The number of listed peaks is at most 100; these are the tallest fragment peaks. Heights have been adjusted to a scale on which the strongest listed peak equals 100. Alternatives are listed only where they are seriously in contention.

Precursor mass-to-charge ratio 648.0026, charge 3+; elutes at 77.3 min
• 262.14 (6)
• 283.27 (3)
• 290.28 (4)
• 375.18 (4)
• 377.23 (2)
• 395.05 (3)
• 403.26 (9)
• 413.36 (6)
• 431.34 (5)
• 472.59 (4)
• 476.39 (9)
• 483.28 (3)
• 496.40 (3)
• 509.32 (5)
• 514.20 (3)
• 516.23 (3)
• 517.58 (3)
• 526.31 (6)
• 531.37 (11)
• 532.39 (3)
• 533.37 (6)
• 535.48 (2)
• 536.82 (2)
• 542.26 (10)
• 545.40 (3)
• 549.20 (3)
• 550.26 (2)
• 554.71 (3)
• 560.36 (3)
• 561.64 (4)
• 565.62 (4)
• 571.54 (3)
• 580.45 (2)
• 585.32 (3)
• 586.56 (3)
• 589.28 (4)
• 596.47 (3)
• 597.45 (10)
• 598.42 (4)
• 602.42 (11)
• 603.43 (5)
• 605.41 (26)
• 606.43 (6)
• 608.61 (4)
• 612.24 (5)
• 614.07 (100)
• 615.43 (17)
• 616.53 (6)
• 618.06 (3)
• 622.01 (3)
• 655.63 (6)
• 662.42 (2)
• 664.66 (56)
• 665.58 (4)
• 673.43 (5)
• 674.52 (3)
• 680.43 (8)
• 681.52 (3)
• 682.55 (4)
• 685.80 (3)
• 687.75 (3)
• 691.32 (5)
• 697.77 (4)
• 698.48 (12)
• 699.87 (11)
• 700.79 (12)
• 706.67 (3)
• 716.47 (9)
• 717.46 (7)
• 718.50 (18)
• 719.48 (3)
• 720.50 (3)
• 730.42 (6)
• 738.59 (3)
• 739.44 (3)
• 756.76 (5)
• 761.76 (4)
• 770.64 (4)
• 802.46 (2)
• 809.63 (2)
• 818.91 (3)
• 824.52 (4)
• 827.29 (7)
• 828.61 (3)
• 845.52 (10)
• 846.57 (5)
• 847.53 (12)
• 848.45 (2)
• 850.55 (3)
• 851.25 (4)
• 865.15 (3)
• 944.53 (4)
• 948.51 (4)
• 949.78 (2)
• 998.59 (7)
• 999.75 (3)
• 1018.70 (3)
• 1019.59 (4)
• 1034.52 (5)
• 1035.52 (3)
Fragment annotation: [(290.28, "y2"), (403.26, "y3"), (531.37, "y4"), (602.42, "y5"), (730.42, "y6"), (845.52, "y7"), (944.53, "y8"), (614.07, "y11²⁺"), (664.66, "y12²⁺"), (699.87, "y13²⁺"), (431.34, "b4"), (615.43, "b6"), (716.47, "b7"), (998.59, "b10"), (597.45, "b6-H2O"), (698.48, "b7-H2O"), (532.39, "y4 iso1"), (598.42, "b6-H2O iso1"), (603.43, "y5 iso1"), (616.53, "b6 iso1"), (846.57, "y7 iso1"), (999.75, "b10 iso1")]
Best candidate: ELTSLATPGQVDQAQLDR (almost certain)
Modified residues: none
Elemental formula: C81H136N24O31
Bond coverage: 11 of 17
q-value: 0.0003
Measured neutral mass: 1940.986 Da
Residues the ladder does not order: E1-S4, P8-Q10, D17-R18

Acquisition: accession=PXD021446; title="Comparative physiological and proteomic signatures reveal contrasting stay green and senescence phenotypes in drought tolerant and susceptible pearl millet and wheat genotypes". Species listed for the study: Triticum aestivum and [Pennisetum] glaucum subsp. monodii. Proteins were cut into peptides with trypsin. Fragment spectra were generated by CID and measured on LTQ Orbitrap Elite. Fragment masses are of low resolution, good to about 0.5 m/z.